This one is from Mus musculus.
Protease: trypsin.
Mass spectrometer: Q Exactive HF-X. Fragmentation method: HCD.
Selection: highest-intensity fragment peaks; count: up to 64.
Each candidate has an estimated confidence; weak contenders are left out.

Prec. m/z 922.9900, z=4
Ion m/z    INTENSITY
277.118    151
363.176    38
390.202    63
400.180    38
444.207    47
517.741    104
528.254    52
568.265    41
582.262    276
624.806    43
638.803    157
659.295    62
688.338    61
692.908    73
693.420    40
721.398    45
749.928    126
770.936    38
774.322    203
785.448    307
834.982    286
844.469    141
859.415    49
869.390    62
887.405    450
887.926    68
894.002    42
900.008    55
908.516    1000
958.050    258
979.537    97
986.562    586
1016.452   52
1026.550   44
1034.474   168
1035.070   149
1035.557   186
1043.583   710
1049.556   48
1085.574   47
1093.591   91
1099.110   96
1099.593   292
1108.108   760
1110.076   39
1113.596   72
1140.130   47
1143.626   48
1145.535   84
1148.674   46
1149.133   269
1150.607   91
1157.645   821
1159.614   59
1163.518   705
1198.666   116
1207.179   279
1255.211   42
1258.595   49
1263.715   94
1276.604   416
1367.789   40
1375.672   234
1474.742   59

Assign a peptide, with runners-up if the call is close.
GHSVFMDIFELVVENGVFVANPLQERTILMRK [very high, 99%]

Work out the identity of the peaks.
692.908	y11^2
749.928	y12^2
785.448	y13^2
834.982	y14^2
908.516	y15^2
958.050	y16^2
986.562	y17^2
1043.583	y18^2
1108.108	y19^2
1157.645	y20^2
1207.179	y21^2
1263.715	y22^2
528.254	b5
659.295	b6
774.322	b7
887.405	b8
444.207	b8^2
1034.474	b9
517.741	b9^2
1163.518	b10
582.262	b10^2
1276.604	b11
638.803	b11^2
1375.672	b12
688.338	b12^2
1474.742	b13
859.415	b15^2
887.926	b16^2
1367.789	y11-17
900.008	y15-17^2
1035.070	y18-17^2
1099.593	y19-17^2
1149.133	y20-17^2
1198.666	y21-17^2
1255.211	y22-17^2
363.176	b4-18
869.390	b8-18
1258.595	b11-18
277.118	int FE
390.202	int IFE
400.180	int VENG

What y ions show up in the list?
y11, y12, y13, y14, y15, y16, y17, y18, y19, y20, y21 and y22.

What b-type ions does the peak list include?
b5, b6, b7, b8, b9, b10, b11, b12, b13, b15 and b16.

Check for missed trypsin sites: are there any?
The number of missed sites is 2: after R26 and R31.

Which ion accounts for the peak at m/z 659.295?
The peak at m/z 659.295 belongs to b6, i.e. the first 6 residues (GHSVFM), charge 1+.